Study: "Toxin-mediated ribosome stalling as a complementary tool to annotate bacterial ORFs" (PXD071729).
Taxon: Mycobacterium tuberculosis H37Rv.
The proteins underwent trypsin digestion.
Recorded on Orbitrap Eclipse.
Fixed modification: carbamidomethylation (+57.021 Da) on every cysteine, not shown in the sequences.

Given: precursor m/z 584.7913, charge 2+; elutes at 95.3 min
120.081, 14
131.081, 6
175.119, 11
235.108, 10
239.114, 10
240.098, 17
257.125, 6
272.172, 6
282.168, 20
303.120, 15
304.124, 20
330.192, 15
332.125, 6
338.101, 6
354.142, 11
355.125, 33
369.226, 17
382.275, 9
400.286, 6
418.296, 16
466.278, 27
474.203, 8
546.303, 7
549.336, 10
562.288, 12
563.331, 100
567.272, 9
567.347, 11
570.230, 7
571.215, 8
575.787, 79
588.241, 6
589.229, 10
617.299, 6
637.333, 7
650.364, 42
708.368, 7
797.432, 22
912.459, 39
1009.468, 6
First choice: QQDFSPPPPR
Est. probability: 0.99
Monoisotopic mass: 1167.5673 Da; Mass error: +0.7 ppm; Matched intensity: 72%; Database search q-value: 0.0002; Taxon: Mycobacterium tuberculosis
Matched peaks: 563.331 [y5], 575.787 [precursor-H2O 2+], 650.364 [y6], 912.459 [y8], 355.125 [b3-NH3], 466.278 [y4], 797.432 [y7], 282.168 [y5 2+], 240.098 [b2-NH3], 369.226 [y3], 120.081 [immonium F], 354.142 [b3-H2O], 175.119 [y1], 239.114 [b2-H2O], 589.229 [b5-NH3], 235.108 [internal-FS], 546.303 [y5-NH3], 272.172 [y2], 257.125 [b2], 588.241 [b5-H2O]